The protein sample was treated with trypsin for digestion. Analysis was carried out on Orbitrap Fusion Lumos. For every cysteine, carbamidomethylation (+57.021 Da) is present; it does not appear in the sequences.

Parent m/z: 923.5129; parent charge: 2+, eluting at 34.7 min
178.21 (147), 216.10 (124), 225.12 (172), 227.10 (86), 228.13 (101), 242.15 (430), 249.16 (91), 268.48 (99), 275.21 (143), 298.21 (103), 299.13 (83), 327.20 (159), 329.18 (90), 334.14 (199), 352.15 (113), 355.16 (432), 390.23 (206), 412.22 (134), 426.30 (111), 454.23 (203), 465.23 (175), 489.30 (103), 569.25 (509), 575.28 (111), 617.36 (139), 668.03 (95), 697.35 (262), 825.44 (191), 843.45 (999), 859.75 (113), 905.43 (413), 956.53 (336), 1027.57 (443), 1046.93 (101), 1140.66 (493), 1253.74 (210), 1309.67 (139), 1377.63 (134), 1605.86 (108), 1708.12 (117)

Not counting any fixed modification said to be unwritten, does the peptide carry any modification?
Negative.

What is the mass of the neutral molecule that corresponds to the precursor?
1845.011 Da, from (m/z − 1.00728) × 2.

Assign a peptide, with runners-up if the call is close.
LQSTYILALPEQVDKK
Assignment confidence: secure, 99%

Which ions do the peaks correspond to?
843.45 y(7)+; 569.25 internal PEQVD; 1140.66 y(10)+; 1027.57 y(9)+; 355.16 internal PEQ; 242.15 b(2)+; 956.53 y(8)+; 697.35 internal PEQVDK; 1253.74 y(11)+; 390.23 y(3)+; 454.23 internal PEQV; 334.14 internal STY-H2O; 825.44 y(7)-H2O+; 465.23 internal STYI; 225.12 b(2)-NH3+; 275.21 y(2)+; 617.36 y(5)+; 412.22 b(4)-H2O+; 216.10 internal QS; 352.15 internal STY; 575.28 b(5)-H2O+; 489.30 y(4)+; 298.21 internal ILA; 228.13 internal QV; 329.18 b(3)+; 227.10 internal PE

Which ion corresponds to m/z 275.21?
The ion y(2)+ gives the peak at m/z 275.21; it corresponds to the last 2 residues (KK), charge 1+.

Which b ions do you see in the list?
b2 and b3.

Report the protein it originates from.
DNA polymerase I (polA, A5FJH6), residues 656 to 671.